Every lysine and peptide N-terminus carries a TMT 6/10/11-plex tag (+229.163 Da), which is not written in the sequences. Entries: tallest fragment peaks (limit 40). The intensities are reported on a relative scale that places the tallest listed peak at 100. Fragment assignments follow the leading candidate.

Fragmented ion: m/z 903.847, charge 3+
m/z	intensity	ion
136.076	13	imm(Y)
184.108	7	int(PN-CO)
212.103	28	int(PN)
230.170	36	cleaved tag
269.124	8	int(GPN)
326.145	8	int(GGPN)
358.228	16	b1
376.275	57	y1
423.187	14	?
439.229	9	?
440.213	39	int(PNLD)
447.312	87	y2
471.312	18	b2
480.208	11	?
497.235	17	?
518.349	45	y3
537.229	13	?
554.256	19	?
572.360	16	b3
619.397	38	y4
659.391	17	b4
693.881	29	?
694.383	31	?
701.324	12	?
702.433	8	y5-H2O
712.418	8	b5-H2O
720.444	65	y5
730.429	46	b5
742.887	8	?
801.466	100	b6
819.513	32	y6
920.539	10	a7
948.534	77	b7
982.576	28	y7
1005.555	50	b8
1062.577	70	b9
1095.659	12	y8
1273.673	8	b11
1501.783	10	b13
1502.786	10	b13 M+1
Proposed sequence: QITSAAFGGPNLDILYVTTAAK (99%)
Chemical formula: C118[13C]8H203N27[15N]2O36 | Theoretical neutral mass: 2708.5155 Da | Backbone bonds with an ion: 19 of 21 | Residues whose order the peaks leave open: P10-N11, L12-D13

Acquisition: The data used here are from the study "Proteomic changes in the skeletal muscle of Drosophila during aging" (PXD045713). The sample was taken from Drosophila melanogaster. Thoraces (50 per sample) homogenised in 8 M urea, LysC/trypsin digestion, TMT 10-plex labelling, pooled, basic pH reverse-phase fractionation, acidic pH C18 nanoLC-MS/MS on Orbitrap Fusion, data-dependent HCD. The sample: run type: fraction series; strain: w1118; material: thorax (skeletal muscle), male; mixed conditions: age 1 week and 8 weeks; fraction: 7. Proteins were cut into peptides with trypsin. Fragmentation: HCD; instrument: Orbitrap Fusion.